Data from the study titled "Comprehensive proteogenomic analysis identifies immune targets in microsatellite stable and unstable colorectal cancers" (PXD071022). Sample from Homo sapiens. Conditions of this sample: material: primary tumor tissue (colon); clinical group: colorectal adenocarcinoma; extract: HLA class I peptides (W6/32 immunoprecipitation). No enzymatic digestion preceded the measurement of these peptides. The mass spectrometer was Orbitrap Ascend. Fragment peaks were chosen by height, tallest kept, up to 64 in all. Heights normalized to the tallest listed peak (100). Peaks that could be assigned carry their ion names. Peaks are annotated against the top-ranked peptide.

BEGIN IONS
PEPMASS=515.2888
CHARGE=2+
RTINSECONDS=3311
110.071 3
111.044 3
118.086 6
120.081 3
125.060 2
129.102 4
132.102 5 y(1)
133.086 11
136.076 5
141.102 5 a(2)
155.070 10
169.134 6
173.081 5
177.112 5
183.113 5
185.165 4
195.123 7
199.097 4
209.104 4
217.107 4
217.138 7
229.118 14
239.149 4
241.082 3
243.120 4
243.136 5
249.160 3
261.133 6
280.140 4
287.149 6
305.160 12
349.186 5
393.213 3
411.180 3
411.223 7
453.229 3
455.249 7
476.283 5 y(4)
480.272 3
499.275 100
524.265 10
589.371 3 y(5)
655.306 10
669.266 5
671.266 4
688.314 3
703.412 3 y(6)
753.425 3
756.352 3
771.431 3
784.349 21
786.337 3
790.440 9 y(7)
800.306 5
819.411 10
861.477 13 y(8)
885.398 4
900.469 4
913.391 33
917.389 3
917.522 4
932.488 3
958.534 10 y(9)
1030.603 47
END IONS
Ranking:
  APASNLTSRL [0.90]
Modifications: none | Molecular formula: C43H76N14O15 | Calculated monoisotopic mass: 1028.5615 Da | Precursor error: +1.5 ppm | Backbone bonds with an ion: 7 of 9 | Protein's organism: Homo sapiens | Precursor neutral mass: 1028.563 Da